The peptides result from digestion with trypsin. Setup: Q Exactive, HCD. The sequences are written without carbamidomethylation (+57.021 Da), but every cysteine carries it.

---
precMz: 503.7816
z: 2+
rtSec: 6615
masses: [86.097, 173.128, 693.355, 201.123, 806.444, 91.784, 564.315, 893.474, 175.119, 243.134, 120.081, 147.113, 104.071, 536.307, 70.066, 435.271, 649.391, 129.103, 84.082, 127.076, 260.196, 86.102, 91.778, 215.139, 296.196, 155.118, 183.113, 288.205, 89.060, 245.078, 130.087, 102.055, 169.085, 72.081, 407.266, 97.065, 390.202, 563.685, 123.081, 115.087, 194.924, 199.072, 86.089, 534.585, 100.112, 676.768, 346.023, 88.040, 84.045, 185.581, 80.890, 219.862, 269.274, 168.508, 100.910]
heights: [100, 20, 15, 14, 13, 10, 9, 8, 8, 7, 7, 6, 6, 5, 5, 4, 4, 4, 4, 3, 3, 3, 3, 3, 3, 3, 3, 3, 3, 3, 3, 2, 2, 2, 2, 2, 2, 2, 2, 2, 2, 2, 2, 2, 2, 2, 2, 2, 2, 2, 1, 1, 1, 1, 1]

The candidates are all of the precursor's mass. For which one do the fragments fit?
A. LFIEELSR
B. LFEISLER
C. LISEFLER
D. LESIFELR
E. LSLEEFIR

E, that is, LSLEEFIR.

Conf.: 0.99
Assignments: Imm-E-H2O 84.045, Imm-L/I 86.097, Imm-E 102.055, Imm-F 120.081, a2 173.128, y1 175.119, b2-H2O 183.113, b2 201.123, int(LE-CO) 215.139, int(LE) 243.134, y2 288.205, b3-H2O 296.196, int(EFI) 390.202, y3 435.271, y4 564.315, y5 693.355, y6 806.444, y7 893.474